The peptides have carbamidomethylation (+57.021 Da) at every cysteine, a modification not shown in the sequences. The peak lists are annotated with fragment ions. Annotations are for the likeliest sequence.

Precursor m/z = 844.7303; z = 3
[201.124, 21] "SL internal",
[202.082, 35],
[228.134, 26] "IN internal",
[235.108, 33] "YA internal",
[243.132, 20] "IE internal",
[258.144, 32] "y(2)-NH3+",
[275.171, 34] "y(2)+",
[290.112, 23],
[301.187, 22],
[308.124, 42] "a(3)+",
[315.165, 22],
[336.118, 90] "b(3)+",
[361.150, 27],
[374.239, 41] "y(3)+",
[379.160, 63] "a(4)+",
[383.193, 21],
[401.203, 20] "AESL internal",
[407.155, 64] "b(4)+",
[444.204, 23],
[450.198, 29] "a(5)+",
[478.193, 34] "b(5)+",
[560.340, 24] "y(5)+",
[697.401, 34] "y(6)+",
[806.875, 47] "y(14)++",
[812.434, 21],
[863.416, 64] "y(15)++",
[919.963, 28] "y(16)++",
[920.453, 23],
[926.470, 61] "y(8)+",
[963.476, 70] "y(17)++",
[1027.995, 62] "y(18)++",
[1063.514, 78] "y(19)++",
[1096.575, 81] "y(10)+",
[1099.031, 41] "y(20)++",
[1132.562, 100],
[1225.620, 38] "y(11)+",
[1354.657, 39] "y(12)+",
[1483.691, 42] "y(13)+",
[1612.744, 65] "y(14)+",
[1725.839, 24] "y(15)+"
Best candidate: N(deam)GYAAESLIEEEEGINDHSVVQK
P(correct): 0.90
Mods: deamidation on N1
Formula: C107H166N28O43
Calculated monoisotopic mass: 2531.1664 Da
Error: +1.1 ppm
Share of listed intensity explained: 81%
Bond coverage: 16 of 22
From protein: H(+)-exporting diphosphatase (NbPPA1.1, A0A238MN04)
Position in protein: 51-73
Residues the ladder does not order: N1-Y3, G14-I15, N16-D17, S19-V20, Q22-K23

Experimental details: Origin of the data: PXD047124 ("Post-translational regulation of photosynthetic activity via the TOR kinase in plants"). The sample was taken from Nicotiana benthamiana. Sample details: material: leaf; treatment: biotin labelling; time: 2 h; extract: streptavidin enrichment of biotinylated proteins. The sample was digested using trypsin. Instrument: Q Exactive; fragmentation: HCD.